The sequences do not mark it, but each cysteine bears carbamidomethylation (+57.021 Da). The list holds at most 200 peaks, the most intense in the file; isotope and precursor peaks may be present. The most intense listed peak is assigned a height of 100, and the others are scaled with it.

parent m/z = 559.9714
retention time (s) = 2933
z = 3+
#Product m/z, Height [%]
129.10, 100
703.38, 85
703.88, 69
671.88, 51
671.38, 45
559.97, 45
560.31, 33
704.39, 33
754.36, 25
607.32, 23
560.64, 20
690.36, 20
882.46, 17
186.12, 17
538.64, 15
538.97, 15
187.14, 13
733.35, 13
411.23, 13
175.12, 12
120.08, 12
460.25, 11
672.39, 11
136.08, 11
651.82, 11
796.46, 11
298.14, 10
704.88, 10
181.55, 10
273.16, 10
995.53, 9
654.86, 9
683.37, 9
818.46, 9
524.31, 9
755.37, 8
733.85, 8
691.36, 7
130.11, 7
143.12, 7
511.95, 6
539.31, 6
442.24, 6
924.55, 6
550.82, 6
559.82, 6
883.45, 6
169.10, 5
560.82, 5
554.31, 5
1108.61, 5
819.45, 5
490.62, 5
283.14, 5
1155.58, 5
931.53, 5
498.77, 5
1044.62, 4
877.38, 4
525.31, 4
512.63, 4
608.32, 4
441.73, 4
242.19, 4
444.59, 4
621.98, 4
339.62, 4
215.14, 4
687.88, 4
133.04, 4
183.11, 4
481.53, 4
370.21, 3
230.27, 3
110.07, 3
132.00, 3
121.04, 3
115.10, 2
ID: SGKPAELLKM(+15.99)FGIDR
Posterior probability: 99%
Runners-up: none
Monoisotopic mass: 1676.8920 Da | Matched intensity: 71% | Protein match: Transketolase (TKT, P29401) | Position in protein: 595-609 | Neutral mass: 1676.892 Da | Order not shown by the fragments: S1-K3, A5-E6, G12-D14
Labelled peaks: 703.38: y12++, 703.88: y12++ isotope, 671.88: y12-CH4SO++ isotope, 671.38: y12-CH4SO++, 559.97: precursor+++, 560.31: precursor+++ isotope, 704.39: y12++ 2nd isotope, 754.36: y6, 607.32: y5, 560.64: precursor+++ 2nd isotope, 690.36: y6-CH4SO, 882.46: y7, 538.64: precursor-CH4SO+++, 538.97: precursor-CH4SO+++ isotope, 411.23: internal-PAEL, 175.12: y1, 120.08: imm. F, 460.25: y4, 672.39: y12-CH4SO++ 2nd isotope, 796.46: b8, 298.14: internal-PAE, 704.88: y12++ 3rd isotope, 273.16: b3, 995.53: y8, 654.86: y11++, 683.37: b7, 818.46: y7-CH4SO, 524.31: internal-PAELL, 755.37: y6 isotope, 691.36: y6-CH4SO isotope, 539.31: precursor-CH4SO+++ 2nd isotope, 442.24: y4-H2O, 924.55: b9, 883.45: y7 isotope, 554.31: precursor-NH3+++, 1108.61: y9, 819.45: y7-CH4SO isotope, 931.53: y8-CH4SO, 1044.62: y9-CH4SO, 525.31: internal-PAELL isotope, 608.32: y5 isotope, 441.73: y7++, 370.21: b4

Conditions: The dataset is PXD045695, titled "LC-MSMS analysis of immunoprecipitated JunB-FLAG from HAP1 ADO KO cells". Taxon: Homo sapiens. Experimental condition: strain: HAP1; material: cells; genotype: ADO knockout, transfected with JUNB-FLAG plasmid; health: chronic myelogenous leukemia derived cell line; treatment: non-targeting control siRNA; dose: 25 nM siRNA; medium: IMDM; extract: JUNB-FLAG immunoprecipitation (Flag-Trap), Arg-C digest. Fragmentation: HCD; instrument: Orbitrap Eclipse.